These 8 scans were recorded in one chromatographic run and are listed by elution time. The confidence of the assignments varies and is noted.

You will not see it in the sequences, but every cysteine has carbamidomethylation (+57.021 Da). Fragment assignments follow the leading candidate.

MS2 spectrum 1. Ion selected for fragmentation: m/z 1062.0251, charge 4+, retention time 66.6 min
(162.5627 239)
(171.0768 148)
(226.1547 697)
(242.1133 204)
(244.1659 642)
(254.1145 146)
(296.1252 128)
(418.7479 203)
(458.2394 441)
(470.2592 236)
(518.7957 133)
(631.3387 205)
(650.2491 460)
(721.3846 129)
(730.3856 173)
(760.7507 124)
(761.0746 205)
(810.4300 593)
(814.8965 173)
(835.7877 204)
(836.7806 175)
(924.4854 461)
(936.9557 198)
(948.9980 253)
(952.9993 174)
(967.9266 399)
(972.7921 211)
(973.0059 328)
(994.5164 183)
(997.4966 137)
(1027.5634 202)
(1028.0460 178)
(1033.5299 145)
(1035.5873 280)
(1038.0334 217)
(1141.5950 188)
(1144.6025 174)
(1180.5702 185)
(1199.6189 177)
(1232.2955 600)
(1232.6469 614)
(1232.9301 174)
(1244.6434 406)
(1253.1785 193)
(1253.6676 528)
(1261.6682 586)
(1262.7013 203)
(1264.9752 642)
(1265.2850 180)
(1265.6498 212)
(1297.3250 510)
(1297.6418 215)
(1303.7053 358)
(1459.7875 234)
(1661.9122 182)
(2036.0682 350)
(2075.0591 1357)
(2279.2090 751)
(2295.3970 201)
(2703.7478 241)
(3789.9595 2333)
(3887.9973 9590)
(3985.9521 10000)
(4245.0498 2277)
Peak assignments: {"244.17": "y2 +PK", "470.26": "y4 +PE", "810.43": "y8", "1035.59": "y10 +PK", "1261.67": "y12 +PE", "631.34": "y12^2", "1459.79": "y14 +PT", "730.39": "y14^2", "2279.21": "y22", "1253.18": "y24^2 +PE", "835.79": "y24^3", "1232.30": "y34^3", "3985.95": "y37 +PPP", "226.15": "y2-H2O", "1244.64": "y12-NH3", "721.38": "y14-H2O^2", "2036.07": "y20-NH3", "3888.00": "y37-H3PO4", "171.08": "b2-H2O", "242.11": "b3-H2O", "1265.65": "b13-H3PO4", "4245.05": "precursor"}
Leading candidate: STAPPPPS(+79.97)PEPKPPVT(+79.97)PEPEPKPAVTPTPEPKPAATPEPK
Reliability: speculative
Not ruled out: S(+79.97)TAPPPPSPEPKPPVT(+79.97)PEPEPKPAVTPTPEPKPAATPEPK [speculative]; S(+79.97)TAPPPPS(+79.97)PEPKPPVTPEPEPKPAVTPTPEPKPAATPEPK [speculative]; ST(+79.97)APPPPSPEPKPPVT(+79.97)PEPEPKPAVTPTPEPKPAATPEPK [speculative]

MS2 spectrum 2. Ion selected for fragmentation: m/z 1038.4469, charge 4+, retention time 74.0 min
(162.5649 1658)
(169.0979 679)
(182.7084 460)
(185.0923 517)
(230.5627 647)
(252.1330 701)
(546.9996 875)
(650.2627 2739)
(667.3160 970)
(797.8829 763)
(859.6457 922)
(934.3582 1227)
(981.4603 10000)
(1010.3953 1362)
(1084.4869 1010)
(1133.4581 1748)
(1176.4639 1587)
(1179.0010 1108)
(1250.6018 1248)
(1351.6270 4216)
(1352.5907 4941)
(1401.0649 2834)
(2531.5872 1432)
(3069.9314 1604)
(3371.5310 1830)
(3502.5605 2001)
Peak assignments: {"1010.40": "y18^2", "1176.46": "y22^2", "981.46": "b9", "1250.60": "b12 +PAT", "1351.63": "b13 +T", "667.32": "b13-H2O^2"}
Leading candidate: SRGEYSSTLPATTPSYTSGTSPTSVSSMEDDSDSS(+79.97)PSRR
Reliability: speculative
Not ruled out: SRGEYSSTLPATTPSYTSGTSPTS(+79.97)VSSMEDDSDSSPSRR [speculative]; SRGEYSSTLPATTPSYTSGTSPTSVS(+79.97)SMEDDSDSSPSRR [speculative]; SRGEYSSTLPATTPSYTSGTSPTSVSS(+79.97)MEDDSDSSPSRR [speculative]

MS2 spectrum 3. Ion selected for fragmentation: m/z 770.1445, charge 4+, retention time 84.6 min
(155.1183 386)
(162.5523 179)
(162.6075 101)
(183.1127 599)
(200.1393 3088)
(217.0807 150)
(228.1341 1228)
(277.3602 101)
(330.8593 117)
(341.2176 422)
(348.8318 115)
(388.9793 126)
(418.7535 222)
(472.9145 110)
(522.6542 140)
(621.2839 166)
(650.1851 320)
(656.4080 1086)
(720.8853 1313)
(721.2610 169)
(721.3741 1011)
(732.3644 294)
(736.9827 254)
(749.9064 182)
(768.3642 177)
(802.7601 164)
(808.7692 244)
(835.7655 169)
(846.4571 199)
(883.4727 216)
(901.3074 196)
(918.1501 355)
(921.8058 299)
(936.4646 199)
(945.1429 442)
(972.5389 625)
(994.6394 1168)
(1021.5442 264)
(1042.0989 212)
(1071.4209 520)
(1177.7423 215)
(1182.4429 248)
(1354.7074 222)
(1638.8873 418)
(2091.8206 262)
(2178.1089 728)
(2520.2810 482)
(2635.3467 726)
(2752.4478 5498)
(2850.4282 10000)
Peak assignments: {"656.41": "y6", "994.64": "y9 +PLK", "749.91": "y13^2", "921.81": "y24^3", "2850.43": "y25 +S", "228.13": "b2 +NL", "972.54": "y18-H3PO4^2", "2752.45": "y25-H3PO4", "200.14": "a2", "217.08": "internal-SE"}
Leading candidate: NLSEIENVHGYVSHSHIS(+79.97)PLKPALVTR
Reliability: tentative
Not ruled out: NLSEIENVHGYVSHS(+79.97)HISPLKPALVTR [speculative]

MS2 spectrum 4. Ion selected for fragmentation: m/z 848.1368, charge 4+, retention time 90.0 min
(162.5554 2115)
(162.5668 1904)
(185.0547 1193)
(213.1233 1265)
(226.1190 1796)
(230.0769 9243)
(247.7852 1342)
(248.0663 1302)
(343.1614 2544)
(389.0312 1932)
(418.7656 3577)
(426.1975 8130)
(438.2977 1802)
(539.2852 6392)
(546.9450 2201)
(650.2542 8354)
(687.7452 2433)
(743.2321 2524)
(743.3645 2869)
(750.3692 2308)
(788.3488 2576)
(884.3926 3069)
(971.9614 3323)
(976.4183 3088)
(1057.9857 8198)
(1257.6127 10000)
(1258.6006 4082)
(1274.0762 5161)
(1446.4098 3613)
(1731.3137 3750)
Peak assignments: {"976.42": "y8", "1257.61": "y11 +PAL", "750.37": "y13^2 +NK", "971.96": "y17^2", "1057.99": "y19^2 +GD", "230.08": "b2 +DN", "343.16": "b3 +L", "743.36": "b6 +TLW", "426.20": "b4-H2O", "539.29": "b5-H2O"}
Leading candidate: DNLTLWTSDTQGDGEEQNKPALQDAEEEKQ
Reliability: good

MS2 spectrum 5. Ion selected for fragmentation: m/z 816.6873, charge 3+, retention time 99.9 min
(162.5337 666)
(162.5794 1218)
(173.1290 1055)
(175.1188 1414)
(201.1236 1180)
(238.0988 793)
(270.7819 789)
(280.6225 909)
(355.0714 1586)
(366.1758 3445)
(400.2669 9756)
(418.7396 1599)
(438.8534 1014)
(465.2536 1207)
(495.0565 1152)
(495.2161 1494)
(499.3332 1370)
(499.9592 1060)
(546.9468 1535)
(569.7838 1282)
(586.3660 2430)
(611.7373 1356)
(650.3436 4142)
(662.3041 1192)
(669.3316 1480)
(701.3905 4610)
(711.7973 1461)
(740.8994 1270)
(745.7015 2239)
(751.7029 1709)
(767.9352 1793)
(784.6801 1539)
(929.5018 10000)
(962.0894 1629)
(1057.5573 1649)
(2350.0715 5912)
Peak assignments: {"175.12": "y1 +R", "400.27": "y3 +PK", "499.33": "y4 +V", "586.37": "y5 +S", "701.39": "y6 +D", "929.50": "y8 +ID", "465.25": "y8^2", "1057.56": "y9 +Q", "366.18": "b3 +DLH", "495.22": "b4 +E", "611.74": "b11-H3PO4^2", "201.12": "a2"}
Leading candidate: DLHESSFS(+79.97)LS(+79.97)GAQIDDSVPKR
Reliability: speculative
Not ruled out: DLHES(+79.97)SFSLS(+79.97)GAQIDDSVPKR [speculative]; DLHESS(+79.97)FSLS(+79.97)GAQIDDSVPKR [speculative]; DLHES(+79.97)SFS(+79.97)LSGAQIDDSVPKR [speculative]

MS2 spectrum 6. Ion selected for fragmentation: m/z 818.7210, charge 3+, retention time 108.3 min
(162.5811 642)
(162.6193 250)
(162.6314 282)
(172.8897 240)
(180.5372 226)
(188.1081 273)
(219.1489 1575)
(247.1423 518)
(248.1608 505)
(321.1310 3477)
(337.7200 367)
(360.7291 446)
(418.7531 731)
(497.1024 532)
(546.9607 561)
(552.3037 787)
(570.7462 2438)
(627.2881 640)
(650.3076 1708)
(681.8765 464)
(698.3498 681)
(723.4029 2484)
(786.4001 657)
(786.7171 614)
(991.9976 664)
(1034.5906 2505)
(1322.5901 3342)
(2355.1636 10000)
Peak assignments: {"248.16": "y2 +TK", "723.40": "y7", "418.75": "y8^2 +I", "1034.59": "y10 +PT", "247.14": "b2 +FV", "627.29": "b5 +QDH", "570.75": "b9^2", "552.30": "y11-H3PO4^2", "1322.59": "b11-H3PO4", "219.15": "a2"}
Leading candidate: FVQDHFDHNIS(+79.97)PTIGASFLTK
Reliability: good

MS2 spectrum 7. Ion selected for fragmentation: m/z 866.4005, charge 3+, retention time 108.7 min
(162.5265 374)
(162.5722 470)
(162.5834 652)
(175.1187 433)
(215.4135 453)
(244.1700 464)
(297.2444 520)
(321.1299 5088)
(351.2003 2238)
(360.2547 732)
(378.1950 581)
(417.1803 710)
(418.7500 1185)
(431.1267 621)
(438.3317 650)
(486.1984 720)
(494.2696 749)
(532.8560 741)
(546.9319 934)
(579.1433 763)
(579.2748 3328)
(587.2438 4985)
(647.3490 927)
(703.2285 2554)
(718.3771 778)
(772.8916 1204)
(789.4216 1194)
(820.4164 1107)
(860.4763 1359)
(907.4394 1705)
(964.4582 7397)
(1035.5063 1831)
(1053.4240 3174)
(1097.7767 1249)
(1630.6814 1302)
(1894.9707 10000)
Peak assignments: {"378.20": "y4", "579.27": "y7 +GGS", "820.42": "y10 +AVA", "907.44": "y11 +S", "964.46": "y12 +G", "1035.51": "y13 +A", "772.89": "y20^2", "1894.97": "y24", "703.23": "b6", "1053.42": "b10", "351.20": "internal-PPGV"}
Leading candidate: TSS(+79.97)FAEPPGVPGAAAAAAGSAVAGGSSSGK
Reliability: speculative
Not ruled out: TS(+79.97)SFAEPPGVPGAAAAAAGSAVAGGSSSGK [speculative]; T(+79.97)SSFAEPPGVPGAAAAAAGSAVAGGSSSGK [speculative]

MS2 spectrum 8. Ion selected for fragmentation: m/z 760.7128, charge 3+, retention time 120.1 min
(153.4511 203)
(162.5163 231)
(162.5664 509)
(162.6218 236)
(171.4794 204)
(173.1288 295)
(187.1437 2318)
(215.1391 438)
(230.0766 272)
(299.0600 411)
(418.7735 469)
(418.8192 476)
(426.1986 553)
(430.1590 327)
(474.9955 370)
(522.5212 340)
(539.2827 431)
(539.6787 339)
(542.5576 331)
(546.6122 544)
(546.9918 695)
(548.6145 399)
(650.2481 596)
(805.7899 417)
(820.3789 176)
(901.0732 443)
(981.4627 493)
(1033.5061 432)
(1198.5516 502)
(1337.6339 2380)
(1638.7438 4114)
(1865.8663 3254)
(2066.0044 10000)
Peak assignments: {"1337.63": "y11", "1638.74": "y13 +WD", "1865.87": "y15 +NL", "2066.00": "y17 +SL", "1033.51": "y17^2", "215.14": "b2 +TL", "981.46": "y16-NH3^2", "187.14": "a2"}
Leading candidate: TLSLNLWDTAGQEEYDRLR
Reliability: speculative
Not ruled out: TISLNLWDTAGQEEYDRLR [speculative]

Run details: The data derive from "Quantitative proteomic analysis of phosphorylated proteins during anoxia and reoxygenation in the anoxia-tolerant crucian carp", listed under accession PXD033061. Species: Carassius carassius. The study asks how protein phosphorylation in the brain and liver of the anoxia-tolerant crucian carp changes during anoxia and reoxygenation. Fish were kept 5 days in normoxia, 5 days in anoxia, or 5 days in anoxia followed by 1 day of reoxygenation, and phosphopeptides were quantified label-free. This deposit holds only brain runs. Sample details: material: brain; extract: phosphopeptides (TiO2 enrichment). Digestion: trypsin. For these measurements the instrument was Q Exactive.